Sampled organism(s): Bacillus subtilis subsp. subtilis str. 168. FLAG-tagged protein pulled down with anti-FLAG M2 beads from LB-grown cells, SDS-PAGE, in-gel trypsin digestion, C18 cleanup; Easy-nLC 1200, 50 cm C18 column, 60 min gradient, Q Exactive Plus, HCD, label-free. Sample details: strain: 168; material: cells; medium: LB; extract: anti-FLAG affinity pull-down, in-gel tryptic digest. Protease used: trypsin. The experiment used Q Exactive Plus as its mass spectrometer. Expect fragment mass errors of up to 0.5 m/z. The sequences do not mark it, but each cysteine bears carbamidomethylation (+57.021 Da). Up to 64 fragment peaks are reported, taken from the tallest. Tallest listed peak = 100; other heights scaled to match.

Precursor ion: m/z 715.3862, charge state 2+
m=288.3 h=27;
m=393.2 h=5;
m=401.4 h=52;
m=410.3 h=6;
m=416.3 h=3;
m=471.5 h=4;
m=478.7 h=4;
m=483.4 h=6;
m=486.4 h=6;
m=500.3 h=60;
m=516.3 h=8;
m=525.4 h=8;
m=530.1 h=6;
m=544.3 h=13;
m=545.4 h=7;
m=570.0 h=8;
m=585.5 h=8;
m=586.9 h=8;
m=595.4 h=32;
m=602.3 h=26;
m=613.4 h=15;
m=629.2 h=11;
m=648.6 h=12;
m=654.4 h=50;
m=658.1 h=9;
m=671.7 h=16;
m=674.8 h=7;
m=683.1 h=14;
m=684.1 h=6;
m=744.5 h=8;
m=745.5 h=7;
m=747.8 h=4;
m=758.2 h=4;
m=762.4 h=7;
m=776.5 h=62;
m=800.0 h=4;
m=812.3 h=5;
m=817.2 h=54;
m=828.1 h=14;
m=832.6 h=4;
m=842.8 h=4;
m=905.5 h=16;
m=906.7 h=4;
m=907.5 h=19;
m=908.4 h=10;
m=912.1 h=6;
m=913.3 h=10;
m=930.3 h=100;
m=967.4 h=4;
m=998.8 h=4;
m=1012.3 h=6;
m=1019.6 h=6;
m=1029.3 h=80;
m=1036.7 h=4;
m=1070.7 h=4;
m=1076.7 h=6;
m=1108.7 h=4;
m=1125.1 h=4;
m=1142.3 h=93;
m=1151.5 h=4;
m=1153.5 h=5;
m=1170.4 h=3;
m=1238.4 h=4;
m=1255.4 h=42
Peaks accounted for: 288.3 [y2], 401.4 [y3], 500.3 [y4], 613.4 [y5], 776.5 [y6], 905.5 [y7], 1019.6 [y8], 1076.7 [y9], 654.4 [b6], 817.2 [b7], 930.3 [b8], 1029.3 [b9], 1142.3 [b10], 1255.4 [b11], 483.4 [y4-NH3], 393.2 [b4-H2O], 913.3 [b8-NH3], 1012.3 [b9-NH3], 1238.4 [b11-NH3], 595.4 [y10++ or y5-H2O], 906.7 [y7 iso1]
Proposed peptide: [Gln->pyro-Glu]-QELGNEYIVILR, probability 99%
Formula: C65H104N16O20
Monoisotopic mass: 1428.7613 Da
Precursor error: -2.4 ppm
Share of listed intensity explained: 69%
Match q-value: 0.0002
Protein: Teichoic acid poly(glycerol phosphate) polymerase (tagF, P13485)
Species: Bacillus subtilis